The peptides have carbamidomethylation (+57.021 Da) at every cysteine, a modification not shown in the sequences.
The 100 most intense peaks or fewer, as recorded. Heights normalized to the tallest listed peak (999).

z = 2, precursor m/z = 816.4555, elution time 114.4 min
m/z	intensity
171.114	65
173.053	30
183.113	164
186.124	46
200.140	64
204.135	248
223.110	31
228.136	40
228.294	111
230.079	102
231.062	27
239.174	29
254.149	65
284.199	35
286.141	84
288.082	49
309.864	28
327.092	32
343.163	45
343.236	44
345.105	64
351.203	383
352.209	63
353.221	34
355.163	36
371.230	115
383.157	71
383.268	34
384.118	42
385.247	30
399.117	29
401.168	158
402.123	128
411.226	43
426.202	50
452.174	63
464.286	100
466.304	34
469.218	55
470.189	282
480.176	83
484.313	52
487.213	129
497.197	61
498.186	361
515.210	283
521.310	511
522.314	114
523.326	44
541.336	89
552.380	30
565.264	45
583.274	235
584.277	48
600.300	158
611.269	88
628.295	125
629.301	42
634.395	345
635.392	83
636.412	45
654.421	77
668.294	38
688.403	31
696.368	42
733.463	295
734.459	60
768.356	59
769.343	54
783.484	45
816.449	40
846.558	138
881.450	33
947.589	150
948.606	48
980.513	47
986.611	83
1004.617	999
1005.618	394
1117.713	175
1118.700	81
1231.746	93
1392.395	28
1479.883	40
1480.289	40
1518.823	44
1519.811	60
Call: IGDDNIGTIVIGLFGK (0.99)
Modifications: none; Formula: C74H122N18O23; Theoretical neutral mass: 1630.8930 Da; Share of listed intensity explained: 69%; Backbone bonds with an ion: 13 of 15; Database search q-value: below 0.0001; Measured neutral mass: 1630.896 Da
Explained peaks: [(171.114, "b2"), (186.124, "y2-H2O"), (200.140, "int. NI-CO"), (204.135, "y2"), (228.136, "int. NI"), (230.079, "int. DN"), (231.062, "int. DD"), (284.199, "int. IGL"), (286.141, "b3"), (288.082, "int. GDD"), (343.163, "int. DNI"), (345.105, "int. DDN"), (351.203, "y3"), (352.209, "y3 iso1"), (371.230, "int. GTIV"), (383.157, "b4-H2O"), (383.268, "int. IVIG"), (385.247, "int. IGTI"), (401.168, "b4"), (464.286, "y4"), (487.213, "a5"), (497.197, "b5-H2O"), (498.186, "b5-NH3"), (515.210, "b5"), (521.310, "y5"), (522.314, "y5 iso1"), (600.300, "a6"), (611.269, "b6-NH3"), (628.295, "b6"), (629.301, "b6 iso1"), (634.395, "y6"), (668.294, "b7-NH3"), (733.463, "y7"), (768.356, "b8-H2O"), (769.343, "b8-NH3"), (947.589, "y9"), (980.513, "b10-H2O"), (986.611, "y10-H2O"), (1004.617, "y10"), (1005.618, "y10 iso1"), (1117.713, "y11"), (1231.746, "y12"), (1518.823, "y15")]

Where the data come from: organism=Bombyx mori. Experimental condition: material: whole animal; time: pupa, day 3 post-pupation; stage: pupa. Digested with trypsin. Setup: Orbitrap Exploris 480, HCD.